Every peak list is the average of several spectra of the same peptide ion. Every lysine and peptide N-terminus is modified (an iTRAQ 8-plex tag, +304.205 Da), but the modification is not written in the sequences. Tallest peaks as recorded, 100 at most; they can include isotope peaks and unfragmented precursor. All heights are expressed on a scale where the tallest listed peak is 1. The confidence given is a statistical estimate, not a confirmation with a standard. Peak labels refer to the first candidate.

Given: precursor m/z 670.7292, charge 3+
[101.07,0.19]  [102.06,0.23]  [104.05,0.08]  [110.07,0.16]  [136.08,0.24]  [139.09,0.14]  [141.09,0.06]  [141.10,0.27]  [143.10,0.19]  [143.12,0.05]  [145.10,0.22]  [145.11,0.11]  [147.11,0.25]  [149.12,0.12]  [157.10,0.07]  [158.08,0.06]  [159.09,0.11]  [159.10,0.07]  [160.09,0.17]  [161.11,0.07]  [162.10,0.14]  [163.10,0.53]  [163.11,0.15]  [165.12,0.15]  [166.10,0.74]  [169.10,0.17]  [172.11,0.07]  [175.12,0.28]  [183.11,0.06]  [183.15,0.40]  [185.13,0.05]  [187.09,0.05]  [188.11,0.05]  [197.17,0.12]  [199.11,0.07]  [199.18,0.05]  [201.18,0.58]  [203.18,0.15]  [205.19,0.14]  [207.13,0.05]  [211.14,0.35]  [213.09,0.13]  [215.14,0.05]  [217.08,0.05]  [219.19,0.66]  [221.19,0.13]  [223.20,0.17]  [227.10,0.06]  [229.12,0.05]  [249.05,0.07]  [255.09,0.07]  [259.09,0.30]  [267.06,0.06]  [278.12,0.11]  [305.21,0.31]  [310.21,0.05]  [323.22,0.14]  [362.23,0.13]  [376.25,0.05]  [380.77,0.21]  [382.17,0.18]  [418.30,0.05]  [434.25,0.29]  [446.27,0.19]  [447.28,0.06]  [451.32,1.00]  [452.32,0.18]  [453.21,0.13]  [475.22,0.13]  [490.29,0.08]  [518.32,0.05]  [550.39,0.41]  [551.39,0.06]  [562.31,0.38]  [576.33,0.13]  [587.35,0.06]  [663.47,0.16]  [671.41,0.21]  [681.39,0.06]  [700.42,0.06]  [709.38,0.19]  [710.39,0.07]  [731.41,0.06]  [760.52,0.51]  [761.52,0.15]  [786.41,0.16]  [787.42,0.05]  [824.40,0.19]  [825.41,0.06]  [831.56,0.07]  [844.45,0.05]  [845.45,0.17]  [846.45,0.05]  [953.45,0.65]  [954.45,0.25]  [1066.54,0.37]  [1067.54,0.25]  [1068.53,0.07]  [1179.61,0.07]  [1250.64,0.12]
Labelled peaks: y1 +K 451.32, y2 +V 550.39, y3 +L 663.47, y4 +P 760.52, y4++ 380.77, y5 +A 831.56, b1 +E 434.25, b2 +Q 562.31, b3 +F 709.38, b4 +N(deam) 824.40, b5 +E 953.45, b6 +L 1066.54, b7 +I 1179.61, b8 +A 1250.64, a3 681.39, internal PLV 310.21, immonium Q 101.07, immonium E 102.06, tag ion 305.21, y1 isotope 452.32, y2 isotope 551.39, b3 isotope 710.39, y4 isotope 761.52, b4 isotope 825.41, b5 isotope 954.45, b6 isotope 1067.54
Putative IDs:
- EQFN(deam)ELIAPLVK | confident
Theoretical neutral mass: 2009.1659 Da
Share of listed intensity explained: 37%
Bonds covered: 11 of 11
From protein: Chaperone protein HscA (hscA, P0A6Z1)
Protein positions: 298-309
Stretches of unproven order: none

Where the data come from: The sample was prepared from Escherichia coli. Acquired with HCD fragmentation.